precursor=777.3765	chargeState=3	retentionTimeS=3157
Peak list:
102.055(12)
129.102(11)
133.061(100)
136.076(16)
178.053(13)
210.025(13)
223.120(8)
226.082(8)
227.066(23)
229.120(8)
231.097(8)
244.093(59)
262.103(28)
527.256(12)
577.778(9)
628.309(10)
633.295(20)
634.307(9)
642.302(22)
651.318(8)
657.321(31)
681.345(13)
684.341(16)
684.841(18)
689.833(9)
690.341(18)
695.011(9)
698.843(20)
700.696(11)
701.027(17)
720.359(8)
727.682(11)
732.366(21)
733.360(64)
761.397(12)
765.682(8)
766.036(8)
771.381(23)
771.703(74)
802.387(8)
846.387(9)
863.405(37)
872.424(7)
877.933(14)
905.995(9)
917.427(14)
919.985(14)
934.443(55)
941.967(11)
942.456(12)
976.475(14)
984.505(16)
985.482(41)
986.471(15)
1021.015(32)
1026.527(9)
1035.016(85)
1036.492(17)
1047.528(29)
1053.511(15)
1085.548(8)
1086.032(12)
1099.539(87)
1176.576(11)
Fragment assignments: [(102.055, "Imm-E"), (133.061, "y1"), (136.076, "Imm-Y"), (229.120, "internal VE"), (231.097, "internal ET"), (244.093, "y2-H2O"), (262.103, "y2"), (527.256, "b8++"), (577.778, "b9++"), (633.295, "b5"), (642.302, "b10++"), (689.833, "b11-H2O++"), (698.843, "b11++"), (700.696, "y17+++"), (701.027, "y17+++ isotope"), (732.366, "y6"), (761.397, "b6"), (771.381, "p-H2O+++"), (771.703, "p-NH3+++"), (846.387, "y7-NH3"), (863.405, "y7"), (877.933, "b14++"), (917.427, "y8-NH3"), (934.443, "y8"), (941.967, "b15++"), (976.475, "b16-H2O++"), (985.482, "b16++"), (1035.016, "b17++"), (1036.492, "b8-NH3"), (1047.528, "y9"), (1053.511, "b8"), (1099.539, "b18++"), (1176.576, "y10")]
Top candidate: DDFRVKYETELAMRQSVEN
Estimated confidence: very strong
Runners-up: none
Mods: none
Intensity explained: 67%
Backbone bonds with an ion: 14 of 18
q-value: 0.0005
Source protein: Keratin, type I cytoskeletal 18 (KRT18, P05783)
Position in protein: 162-180
Organism: Homo sapiens
Measured neutral mass: 2329.108 Da
Residues whose order the peaks leave open: F3-V5, Y7-E8

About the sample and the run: Derived from Homo sapiens. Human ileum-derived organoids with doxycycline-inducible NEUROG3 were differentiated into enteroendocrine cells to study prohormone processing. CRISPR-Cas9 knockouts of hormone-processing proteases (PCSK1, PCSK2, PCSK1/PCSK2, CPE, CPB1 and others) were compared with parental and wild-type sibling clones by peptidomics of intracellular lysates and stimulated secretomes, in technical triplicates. No enzymatic digestion preceded the measurement of these peptides. Mass spectrometer: Orbitrap Exploris 480.